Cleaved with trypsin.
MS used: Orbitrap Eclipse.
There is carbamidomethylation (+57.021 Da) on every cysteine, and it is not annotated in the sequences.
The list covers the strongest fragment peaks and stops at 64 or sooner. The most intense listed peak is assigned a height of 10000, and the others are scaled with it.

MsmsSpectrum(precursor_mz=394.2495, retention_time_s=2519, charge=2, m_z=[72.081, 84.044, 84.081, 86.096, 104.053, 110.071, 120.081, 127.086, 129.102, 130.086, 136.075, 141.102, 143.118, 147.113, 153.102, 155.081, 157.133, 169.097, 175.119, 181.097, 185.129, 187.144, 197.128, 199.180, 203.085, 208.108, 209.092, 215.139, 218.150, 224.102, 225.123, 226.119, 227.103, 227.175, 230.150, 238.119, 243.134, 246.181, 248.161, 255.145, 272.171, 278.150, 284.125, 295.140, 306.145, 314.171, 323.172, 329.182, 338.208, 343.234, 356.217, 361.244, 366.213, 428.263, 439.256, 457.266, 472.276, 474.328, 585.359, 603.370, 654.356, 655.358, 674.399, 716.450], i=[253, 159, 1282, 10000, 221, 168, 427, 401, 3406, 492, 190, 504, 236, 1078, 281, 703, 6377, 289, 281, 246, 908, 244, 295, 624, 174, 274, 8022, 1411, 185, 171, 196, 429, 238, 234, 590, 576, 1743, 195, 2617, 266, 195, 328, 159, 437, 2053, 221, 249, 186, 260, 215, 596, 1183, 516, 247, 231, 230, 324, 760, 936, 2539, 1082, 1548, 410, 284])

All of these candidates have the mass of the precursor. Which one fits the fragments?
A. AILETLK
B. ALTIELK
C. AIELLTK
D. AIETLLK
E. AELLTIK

Answer: C

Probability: 99%
Peak labels:
  84.044 imm E-18
  84.081 imm K-17
  86.096 imm L/I
  129.102 y1-18
  130.086 y1-17
  147.113 y1
  157.133 a2
  185.129 b2
  187.144 internal LT-28
  197.128 internal LT-18
  199.180 internal LL-28
  215.139 internal LT
  225.123 internal IE-18
  227.175 internal LL
  230.150 y2-18
  243.134 internal IE
  248.161 y2
  314.171 b3
  338.208 internal IEL-18
  343.234 y3-18
  356.217 internal IEL
  361.244 y3
  457.266 internal ELLT
  474.328 y4
  585.359 y5-18
  603.370 y5
  716.450 y6